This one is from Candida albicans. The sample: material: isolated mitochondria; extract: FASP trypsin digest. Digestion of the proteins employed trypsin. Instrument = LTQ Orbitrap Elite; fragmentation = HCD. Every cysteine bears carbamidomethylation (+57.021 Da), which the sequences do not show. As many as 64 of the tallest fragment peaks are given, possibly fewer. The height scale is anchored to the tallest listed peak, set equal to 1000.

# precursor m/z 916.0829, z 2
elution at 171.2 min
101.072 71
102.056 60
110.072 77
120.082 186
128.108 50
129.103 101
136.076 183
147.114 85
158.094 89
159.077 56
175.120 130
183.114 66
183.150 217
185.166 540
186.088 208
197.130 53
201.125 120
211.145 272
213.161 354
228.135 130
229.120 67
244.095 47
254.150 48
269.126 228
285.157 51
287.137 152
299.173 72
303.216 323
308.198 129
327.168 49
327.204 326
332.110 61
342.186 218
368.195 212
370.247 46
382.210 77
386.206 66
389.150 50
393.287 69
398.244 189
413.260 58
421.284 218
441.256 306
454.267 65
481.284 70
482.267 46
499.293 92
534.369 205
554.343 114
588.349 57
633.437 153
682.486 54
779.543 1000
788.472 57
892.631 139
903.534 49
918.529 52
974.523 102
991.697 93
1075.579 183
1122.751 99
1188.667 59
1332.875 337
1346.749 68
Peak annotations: 147.114 [y1]; 682.486 [y6]; 779.543 [y7]; 892.631 [y8]; 991.697 [y9]; 1122.751 [y10]; 1332.875 [y12]; 213.161 [b2]; 327.204 [b3]; 398.244 [b4]; 499.293 [b5]; 129.103 [y1-H2O]; 481.284 [b5-H2O]; 482.267 [b5-NH3]; 185.166 [a2]; 370.247 [a4]; 269.126 [internal NAT-H2O]; 287.137 [internal NAT]; 299.173 [internal INA]; 308.198 [internal IPP]; 342.186 [internal PIM]; 421.284 [internal IPPL]; 441.256 [internal PIMV]; 534.369 [internal PPLIL]; 554.343 [internal PIMVI]; 633.437 [internal PPLILV]
Peptide: VINATPIMVIPPLILVK - confident
Calculated mass: 1830.1416 Da | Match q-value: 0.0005 | From protein: Sidoreflexin (CAALFM_C109470CA, Q5APF5) | Protein positions: 239-255 | Taxon: Candida albicans | Observed mass: 1830.151 Da | Stretches of unproven order: V1-I2, P6-I7, P12-V16
Apparently also in the isolation window: IVSEDCLLQVDQSAITGESLAVDKR, 3+, precursor 916.14. Ions: 175.120 [y1]; 303.216 [y2]; 588.349 [y5]; 788.472 [y7]; 1075.579 [y10]; 1188.667 [y11]